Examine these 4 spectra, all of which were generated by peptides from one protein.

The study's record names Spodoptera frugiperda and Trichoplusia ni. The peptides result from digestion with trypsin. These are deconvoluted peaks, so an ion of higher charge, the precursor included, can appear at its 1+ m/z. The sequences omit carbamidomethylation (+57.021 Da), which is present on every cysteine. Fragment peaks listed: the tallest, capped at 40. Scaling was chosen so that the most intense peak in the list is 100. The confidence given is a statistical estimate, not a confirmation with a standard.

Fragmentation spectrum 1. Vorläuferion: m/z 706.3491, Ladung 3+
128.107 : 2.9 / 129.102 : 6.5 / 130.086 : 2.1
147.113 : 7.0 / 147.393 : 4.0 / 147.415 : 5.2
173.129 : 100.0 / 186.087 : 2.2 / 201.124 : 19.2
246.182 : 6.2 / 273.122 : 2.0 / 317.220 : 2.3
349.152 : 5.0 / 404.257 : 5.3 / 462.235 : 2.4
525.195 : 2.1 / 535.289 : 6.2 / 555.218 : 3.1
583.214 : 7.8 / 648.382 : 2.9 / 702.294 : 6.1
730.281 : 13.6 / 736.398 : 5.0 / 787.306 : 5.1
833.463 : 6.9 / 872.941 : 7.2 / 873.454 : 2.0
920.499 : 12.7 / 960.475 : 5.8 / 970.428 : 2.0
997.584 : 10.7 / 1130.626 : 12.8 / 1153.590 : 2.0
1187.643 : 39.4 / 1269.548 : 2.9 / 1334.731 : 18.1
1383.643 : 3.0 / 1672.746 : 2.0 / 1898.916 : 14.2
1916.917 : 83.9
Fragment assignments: 147.113 = y1 +K, 246.182 = y2 +V, 317.220 = y3 +A, 404.257 = y4 +S, 535.289 = y5 +M, 648.382 = y6 +I, 833.463 = y8 +GQ, 920.499 = y9 +S, 1130.626 = y11 +PL, 1187.643 = y12 +G, 1334.731 = y13 +F, 736.398 = y14++ +H, 872.941 = y17++ +DAS, 1916.917 = y19 +GD, 201.124 = b2 +TV, 129.102 = y1-H2O, 130.086 = y1-NH3, 1898.916 = y19-H2O, 173.129 = a2, 186.087 = int GQ, 273.122 = int SGQ
Peptide: TVGDDASHFGPLSGQIMSAVK
Estimated confidence: 99%
Next best: none

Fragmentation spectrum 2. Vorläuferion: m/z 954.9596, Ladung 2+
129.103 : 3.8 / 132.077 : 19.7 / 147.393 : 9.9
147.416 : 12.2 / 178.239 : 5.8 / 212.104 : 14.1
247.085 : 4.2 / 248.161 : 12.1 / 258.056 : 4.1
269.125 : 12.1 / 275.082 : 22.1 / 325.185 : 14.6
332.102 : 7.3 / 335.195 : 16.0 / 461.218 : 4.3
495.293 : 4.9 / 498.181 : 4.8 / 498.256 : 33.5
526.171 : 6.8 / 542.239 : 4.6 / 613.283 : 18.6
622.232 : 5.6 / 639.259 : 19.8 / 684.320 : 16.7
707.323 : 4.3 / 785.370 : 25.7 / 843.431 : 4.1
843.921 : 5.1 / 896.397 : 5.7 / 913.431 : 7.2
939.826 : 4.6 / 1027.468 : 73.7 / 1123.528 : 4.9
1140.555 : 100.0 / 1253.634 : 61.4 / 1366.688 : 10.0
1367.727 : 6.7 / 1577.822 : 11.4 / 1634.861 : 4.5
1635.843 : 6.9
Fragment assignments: 248.161 = y2 +TK, 335.195 = y3 +S, 498.256 = y4 +Y, 613.283 = y5 +D, 684.320 = y6 +A, 785.370 = y7 +T, 913.431 = y8 +Q, 1027.468 = y9 +N, 1140.555 = y10 +L, 1253.634 = y11 +L, 1577.822 = y14 +PNL, 1634.861 = y15 +G, 275.082 = b2 +NC, 332.102 = b3 +G, 129.103 = y1-H2O, 896.397 = y8-NH3, 1123.528 = y10-NH3, 258.056 = b2-NH3, 526.171 = b5-NH3, 639.259 = b6-NH3, 247.085 = a2, 212.104 = int PN, 269.125 = int GPN, 325.185 = int PNL
Peptide: NCGPNLLLNQTADYSTK
Estimated confidence: 99%
Next best: none

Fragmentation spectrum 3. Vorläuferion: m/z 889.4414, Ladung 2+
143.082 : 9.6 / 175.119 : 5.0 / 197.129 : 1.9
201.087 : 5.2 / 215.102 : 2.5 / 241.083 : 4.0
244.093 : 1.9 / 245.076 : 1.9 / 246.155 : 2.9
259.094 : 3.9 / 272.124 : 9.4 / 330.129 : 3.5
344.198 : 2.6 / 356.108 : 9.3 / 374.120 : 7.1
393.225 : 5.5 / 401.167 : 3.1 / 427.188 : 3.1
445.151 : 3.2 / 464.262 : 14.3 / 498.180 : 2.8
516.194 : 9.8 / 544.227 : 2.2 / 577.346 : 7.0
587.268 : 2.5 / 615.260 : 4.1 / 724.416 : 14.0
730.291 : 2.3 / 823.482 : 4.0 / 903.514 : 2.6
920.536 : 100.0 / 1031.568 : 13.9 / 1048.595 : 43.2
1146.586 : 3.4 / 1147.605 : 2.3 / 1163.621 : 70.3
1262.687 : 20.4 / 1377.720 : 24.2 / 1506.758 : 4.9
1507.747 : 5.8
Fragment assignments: 175.119 = y1 +R, 246.155 = y2 +A, 393.225 = y3 +F, 464.262 = y4 +A, 577.346 = y5 +I, 724.416 = y6 +F, 823.482 = y7 +V, 920.536 = y8 +P, 1048.595 = y9 +Q, 1163.621 = y10 +D, 1262.687 = y11 +V, 1377.720 = y12 +D, 1506.758 = y13 +E, 143.082 = b2 +AA, 272.124 = b3 +E, 401.167 = b4 +E, 516.194 = b5 +D, 615.260 = b6 +V, 730.291 = b7 +D, 903.514 = y8-NH3, 1031.568 = y9-NH3, 1146.586 = y10-NH3, 498.180 = b5-H2O, 587.268 = a6, 197.129 = int PV, 201.087 = int AE, 215.102 = int DV, 241.083 = int EE-H2O, 244.093 = int DQ, 245.076 = int ED, 259.094 = int EE, 330.129 = int AEE, 344.198 = int PVF, 356.108 = int EED-H2O, 374.120 = int EED
Peptide: AAEEDVDQPVFIAFAR
Estimated confidence: 99%
Next best: none

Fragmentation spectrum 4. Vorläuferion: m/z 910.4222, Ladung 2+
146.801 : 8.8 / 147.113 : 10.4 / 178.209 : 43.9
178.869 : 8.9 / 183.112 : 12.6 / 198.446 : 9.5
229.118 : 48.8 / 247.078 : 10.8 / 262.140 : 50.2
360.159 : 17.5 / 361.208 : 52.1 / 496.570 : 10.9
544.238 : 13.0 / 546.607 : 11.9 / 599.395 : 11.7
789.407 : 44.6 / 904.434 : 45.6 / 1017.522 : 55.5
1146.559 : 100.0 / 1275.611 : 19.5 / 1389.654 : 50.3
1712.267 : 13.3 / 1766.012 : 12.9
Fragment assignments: 147.113 = y1 +K, 262.140 = y2 +D, 361.208 = y3 +V, 789.407 = y7, 904.434 = y8 +D, 1017.522 = y9 +I, 1146.559 = y10 +E, 1275.611 = y11 +E, 1389.654 = y12 +N, 229.118 = b2 +ID, 360.159 = b3 +M
Peptide: IDMANEEIDSQNVVDK
Estimated confidence: 99%
Next best: none

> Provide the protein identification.
Ribosome assembly protein 1 (LOC113503609, A0A7E5WLA0, Trichoplusia ni).

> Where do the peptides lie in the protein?
AAEEDVDQPVFIAFAR (476-491), IDMANEEIDSQNVVDK (684-699), NCGPNLLLNQTADYSTK (817-833), TVGDDASHFGPLSGQIMSAVK (886-906).

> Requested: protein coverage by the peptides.
7% coverage, from 70 of 1060 residues.